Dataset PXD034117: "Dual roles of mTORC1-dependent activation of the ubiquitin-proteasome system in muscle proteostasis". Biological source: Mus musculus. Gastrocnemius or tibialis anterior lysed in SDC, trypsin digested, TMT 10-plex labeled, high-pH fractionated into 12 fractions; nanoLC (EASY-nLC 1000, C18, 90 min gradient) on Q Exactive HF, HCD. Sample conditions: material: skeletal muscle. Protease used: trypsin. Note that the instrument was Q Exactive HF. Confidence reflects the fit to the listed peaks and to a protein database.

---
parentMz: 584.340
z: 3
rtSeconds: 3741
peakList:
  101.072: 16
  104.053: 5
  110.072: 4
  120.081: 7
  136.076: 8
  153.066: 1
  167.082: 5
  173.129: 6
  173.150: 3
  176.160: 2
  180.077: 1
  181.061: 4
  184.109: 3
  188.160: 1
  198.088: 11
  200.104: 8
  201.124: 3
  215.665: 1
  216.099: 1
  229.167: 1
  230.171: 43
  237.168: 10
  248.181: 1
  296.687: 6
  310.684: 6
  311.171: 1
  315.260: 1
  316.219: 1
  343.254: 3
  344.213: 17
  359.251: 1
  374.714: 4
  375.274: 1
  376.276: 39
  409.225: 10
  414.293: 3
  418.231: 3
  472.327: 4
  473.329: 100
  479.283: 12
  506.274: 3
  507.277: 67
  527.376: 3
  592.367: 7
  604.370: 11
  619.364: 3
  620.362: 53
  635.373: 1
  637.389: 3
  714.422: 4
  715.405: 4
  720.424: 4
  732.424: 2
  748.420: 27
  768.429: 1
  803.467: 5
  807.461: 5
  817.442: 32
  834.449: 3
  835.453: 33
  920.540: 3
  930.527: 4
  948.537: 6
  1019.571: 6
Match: [TMT6plex]-NYIQSLAQMPK[TMT6plex] (prob. 0.99)
Mods: a TMT 6/10/11-plex tag on the N-terminus and a TMT 6/10/11-plex tag on K11; Calculated mass: 1749.9853 Da; Explained intensity: 85%; Bond coverage: 10 of 10; Source protein: Mitogen-activated protein kinase 14 (Mapk14, P47811); Neutral mass: 1749.998 Da; Stretches of unproven order: none
What each peak is:
y1: 376.28
y2: 473.33
y2^2+: 237.17
y3: 604.37
y4: 732.42
y5: 803.47
b1: 344.21
b2: 507.28
b3: 620.36
b4: 748.42
b5: 835.45
b6: 948.54
b7: 1019.57
y1-NH3: 359.25
y4-H2O: 714.42
y4-NH3: 715.41
b5-H2O: 817.44
b6-H2O: 930.53
a1: 316.22
a2: 479.28
a3: 592.37
a4: 720.42
a5: 807.46
a6: 920.54
SL-CO internal: 173.13
QS-H2O internal: 198.09
AQ internal: 200.10
SL internal: 201.12
QS internal: 216.10
imm(Q): 101.07
imm(M): 104.05
imm(Y): 136.08
whole tag: 230.17